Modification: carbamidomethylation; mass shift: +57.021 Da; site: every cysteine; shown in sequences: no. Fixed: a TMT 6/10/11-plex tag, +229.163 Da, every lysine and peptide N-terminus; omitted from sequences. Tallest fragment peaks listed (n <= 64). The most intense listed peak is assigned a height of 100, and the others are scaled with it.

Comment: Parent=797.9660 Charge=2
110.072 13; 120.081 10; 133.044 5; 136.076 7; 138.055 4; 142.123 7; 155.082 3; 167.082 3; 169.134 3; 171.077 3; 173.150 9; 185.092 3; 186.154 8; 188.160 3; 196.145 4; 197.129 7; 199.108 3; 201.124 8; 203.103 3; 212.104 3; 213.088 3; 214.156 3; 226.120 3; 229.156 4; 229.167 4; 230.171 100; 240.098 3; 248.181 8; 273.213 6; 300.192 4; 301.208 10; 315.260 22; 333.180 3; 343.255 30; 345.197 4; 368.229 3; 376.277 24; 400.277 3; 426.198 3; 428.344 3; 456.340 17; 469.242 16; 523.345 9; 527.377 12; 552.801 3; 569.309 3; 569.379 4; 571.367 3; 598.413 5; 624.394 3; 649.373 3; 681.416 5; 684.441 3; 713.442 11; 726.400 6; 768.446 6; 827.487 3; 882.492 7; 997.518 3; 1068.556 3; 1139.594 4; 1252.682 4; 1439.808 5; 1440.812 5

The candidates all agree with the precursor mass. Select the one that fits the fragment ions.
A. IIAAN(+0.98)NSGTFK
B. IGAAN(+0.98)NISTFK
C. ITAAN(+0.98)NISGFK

IIAAN(+0.98)NSGTFK, labeled A.

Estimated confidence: secure
Identified fragments: 376.277 is y_1, 523.345 is y_2, 624.394 is y_3, 681.416 is y_4, 768.446 is y_5, 882.492 is y_6, 997.518 is y_7, 1068.556 is y_8, 1139.594 is y_9, 1252.682 is y_10, 343.255 is b_1, 456.340 is b_2, 527.377 is b_3, 598.413 is b_4, 713.442 is b_5, 827.487 is b_6, 315.260 is a_1, 428.344 is a_2, 120.081 is immonium F, 230.171 is cleaved tag